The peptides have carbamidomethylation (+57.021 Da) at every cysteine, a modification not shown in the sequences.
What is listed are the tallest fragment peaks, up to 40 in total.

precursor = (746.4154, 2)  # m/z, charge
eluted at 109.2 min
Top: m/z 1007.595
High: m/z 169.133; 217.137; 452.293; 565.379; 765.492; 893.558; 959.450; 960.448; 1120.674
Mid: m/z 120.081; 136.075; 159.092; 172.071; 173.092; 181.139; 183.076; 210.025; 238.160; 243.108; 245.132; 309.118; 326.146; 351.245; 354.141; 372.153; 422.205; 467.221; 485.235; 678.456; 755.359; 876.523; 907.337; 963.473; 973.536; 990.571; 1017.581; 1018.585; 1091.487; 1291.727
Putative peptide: EAGNINQSLLTLGR[Label:13C(6)]
Probability correct: 99%
Modified residues: a heavy SILAC label on R14; Calculated mass: 1490.8148 Da; Backbone bonds with an ion: 11 of 13; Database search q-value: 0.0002; Protein's organism: Homo sapiens
Ions assigned: y1 (181.139), y2 (238.160), y3 (351.245), y4 (452.293), y5 (565.379), y6 (678.456), y7 (765.492), y8 (893.558), y9 (1007.595), y10 (1120.674), y12 (1291.727), b4 (372.153), b5 (485.235), y8-NH3 (876.523), y9-NH3 (990.571), b2-H2O (183.076), b4-H2O (354.141), b5-H2O (467.221), a2 (173.092), int. GN (172.071), int. NQ (243.108)

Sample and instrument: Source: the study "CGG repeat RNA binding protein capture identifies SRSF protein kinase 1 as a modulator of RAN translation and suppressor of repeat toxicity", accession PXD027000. Taxonomy: Homo sapiens. Triplex SILAC HEK293T, PP7-tagged RNA baits captured with PCP-3xFLAG on M2 FLAG beads; on-bead DTT reduction and trypsin digestion; 50 cm PepMap C18 nano-LC, 180 min gradient; Orbitrap Fusion. The sample: strain: HEK293T; material: cells; extract: FLAG pull-down of PP7-tagged RNA. Proteins were proteolysed with trypsin. Acquisition details: instrument Orbitrap Fusion, fragmentation HCD.